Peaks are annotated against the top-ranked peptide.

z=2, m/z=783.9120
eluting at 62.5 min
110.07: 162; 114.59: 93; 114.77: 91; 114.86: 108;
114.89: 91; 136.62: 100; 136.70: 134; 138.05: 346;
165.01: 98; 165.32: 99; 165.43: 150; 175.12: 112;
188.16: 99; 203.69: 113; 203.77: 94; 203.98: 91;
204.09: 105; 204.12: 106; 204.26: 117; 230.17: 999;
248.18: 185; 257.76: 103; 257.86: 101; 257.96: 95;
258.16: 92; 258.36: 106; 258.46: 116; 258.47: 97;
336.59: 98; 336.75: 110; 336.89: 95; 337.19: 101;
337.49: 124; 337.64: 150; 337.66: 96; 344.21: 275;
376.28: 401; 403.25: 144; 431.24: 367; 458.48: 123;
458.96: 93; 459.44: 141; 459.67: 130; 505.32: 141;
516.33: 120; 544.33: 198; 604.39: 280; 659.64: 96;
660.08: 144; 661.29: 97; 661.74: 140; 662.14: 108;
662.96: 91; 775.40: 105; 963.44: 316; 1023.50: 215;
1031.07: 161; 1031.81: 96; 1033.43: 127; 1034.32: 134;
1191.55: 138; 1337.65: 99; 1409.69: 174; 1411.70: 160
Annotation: 230.17: tag ion | 344.21: b1 | 376.28: y1 | 403.25: a2 | 431.24: b2 | 505.32: y2 | 516.33: a3 | 544.33: b3 | 604.39: y3 | 775.40: p-17^2 | 963.44: b7 | 1023.50: y7 | 1191.55: b9
First choice: [+229.1629]-NSIGC[+57.0215]SDVEK[+229.1629] (high)
PTMs: a TMT 6/10/11-plex tag on the N-terminus, carbamidomethylation on C5 and a TMT 6/10/11-plex tag on K10
Monoisotopic mass: 1565.8125 Da
Error: -1.9 ppm
Intensity explained: 38%
Bonds covered: 6 of 9
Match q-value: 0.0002
Protein: PAX3- and PAX7-binding protein 1 (Paxbp1, P58501)
Location: 868-877
Organism: Mus musculus
Precursor neutral mass: 1565.809 Da

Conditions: This one is from Mus musculus. Sample conditions: material: primary lung fibroblasts; tmt channels: control, hypoosmotic, hyperosmotic, low temperature, high temperature (duplicates) mixed in one run. The peptides come from proteins digested with trypsin. Mass spectrometer: Q Exactive. Fragmentation method: HCD.